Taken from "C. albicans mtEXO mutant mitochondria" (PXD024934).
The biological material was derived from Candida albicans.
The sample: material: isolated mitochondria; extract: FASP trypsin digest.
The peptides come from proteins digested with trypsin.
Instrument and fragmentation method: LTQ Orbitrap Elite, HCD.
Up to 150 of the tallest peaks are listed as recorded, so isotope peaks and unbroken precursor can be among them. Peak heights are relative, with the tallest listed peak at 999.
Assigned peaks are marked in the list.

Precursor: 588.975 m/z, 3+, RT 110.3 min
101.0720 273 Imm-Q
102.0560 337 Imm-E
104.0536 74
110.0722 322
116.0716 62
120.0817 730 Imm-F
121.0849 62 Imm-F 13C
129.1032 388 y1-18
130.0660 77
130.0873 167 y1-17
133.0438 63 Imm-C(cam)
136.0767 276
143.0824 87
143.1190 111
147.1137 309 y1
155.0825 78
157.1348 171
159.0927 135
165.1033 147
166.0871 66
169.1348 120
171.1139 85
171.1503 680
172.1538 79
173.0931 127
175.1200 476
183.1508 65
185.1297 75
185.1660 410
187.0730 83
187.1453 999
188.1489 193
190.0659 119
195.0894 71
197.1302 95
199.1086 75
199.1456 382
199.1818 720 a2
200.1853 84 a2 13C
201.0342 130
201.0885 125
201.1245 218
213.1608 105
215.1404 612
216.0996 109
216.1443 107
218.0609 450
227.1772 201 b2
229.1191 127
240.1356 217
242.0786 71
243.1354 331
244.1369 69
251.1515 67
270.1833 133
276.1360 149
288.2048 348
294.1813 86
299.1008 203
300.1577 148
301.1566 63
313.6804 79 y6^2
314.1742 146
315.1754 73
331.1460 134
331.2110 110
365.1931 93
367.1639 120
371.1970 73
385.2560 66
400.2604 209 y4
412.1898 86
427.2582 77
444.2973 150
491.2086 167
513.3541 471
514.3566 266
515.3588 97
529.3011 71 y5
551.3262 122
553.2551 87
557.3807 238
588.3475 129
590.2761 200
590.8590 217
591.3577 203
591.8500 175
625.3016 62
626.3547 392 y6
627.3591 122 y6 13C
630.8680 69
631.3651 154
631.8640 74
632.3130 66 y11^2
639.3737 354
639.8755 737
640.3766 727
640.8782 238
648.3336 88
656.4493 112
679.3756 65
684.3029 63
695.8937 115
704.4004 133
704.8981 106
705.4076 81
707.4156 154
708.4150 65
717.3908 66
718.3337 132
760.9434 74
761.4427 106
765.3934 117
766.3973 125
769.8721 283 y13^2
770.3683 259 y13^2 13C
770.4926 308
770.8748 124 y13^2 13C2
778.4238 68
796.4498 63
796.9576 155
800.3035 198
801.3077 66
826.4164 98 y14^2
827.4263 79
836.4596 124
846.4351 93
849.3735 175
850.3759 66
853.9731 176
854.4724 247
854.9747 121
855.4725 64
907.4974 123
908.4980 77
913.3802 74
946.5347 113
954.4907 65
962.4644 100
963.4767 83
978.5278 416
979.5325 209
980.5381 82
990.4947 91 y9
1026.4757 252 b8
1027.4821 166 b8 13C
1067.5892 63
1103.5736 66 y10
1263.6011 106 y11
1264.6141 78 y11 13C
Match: IIFQC[+57.0215]INDIPEGPVK with a sodium ion in place of a proton (+21.982 Da); the site is not settled, 75%; alternatively anything else, 25%
Precursor neutral mass: 1763.903 Da